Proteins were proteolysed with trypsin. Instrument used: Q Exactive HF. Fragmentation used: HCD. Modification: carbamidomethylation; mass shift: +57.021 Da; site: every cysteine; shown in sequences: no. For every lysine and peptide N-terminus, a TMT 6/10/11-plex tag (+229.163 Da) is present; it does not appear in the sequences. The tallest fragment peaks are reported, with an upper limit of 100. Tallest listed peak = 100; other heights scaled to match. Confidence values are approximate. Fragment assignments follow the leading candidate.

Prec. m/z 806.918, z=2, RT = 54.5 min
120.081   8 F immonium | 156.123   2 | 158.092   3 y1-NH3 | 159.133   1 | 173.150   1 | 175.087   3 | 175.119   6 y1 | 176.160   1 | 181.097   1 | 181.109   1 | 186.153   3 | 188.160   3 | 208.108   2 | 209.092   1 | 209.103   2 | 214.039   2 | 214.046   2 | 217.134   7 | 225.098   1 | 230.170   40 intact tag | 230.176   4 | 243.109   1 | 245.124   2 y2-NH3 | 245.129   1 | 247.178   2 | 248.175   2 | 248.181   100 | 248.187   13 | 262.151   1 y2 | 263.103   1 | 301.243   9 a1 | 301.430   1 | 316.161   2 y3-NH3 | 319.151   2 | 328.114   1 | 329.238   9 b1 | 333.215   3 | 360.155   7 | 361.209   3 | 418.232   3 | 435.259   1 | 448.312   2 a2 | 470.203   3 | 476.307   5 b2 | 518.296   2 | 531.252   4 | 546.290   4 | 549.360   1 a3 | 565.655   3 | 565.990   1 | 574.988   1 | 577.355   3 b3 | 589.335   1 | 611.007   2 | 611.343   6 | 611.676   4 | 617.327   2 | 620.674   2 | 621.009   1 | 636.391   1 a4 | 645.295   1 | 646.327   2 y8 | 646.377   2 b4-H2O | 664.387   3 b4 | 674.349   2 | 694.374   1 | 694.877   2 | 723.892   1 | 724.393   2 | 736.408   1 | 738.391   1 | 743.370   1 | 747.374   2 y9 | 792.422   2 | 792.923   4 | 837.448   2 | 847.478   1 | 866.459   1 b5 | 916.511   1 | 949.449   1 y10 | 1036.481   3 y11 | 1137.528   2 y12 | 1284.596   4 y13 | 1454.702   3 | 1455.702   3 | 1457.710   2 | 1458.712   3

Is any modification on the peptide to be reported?
Yes, as follows: oxidation on W5.

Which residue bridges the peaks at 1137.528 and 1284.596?
That is a gap of 147.068, so it matches phenylalanine (F) (residue mass 147.068).

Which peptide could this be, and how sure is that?
VFTSW[+15.9949]TGGGAAASR (0.90)

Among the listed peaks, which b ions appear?
b1, b2, b3, b4 and b5.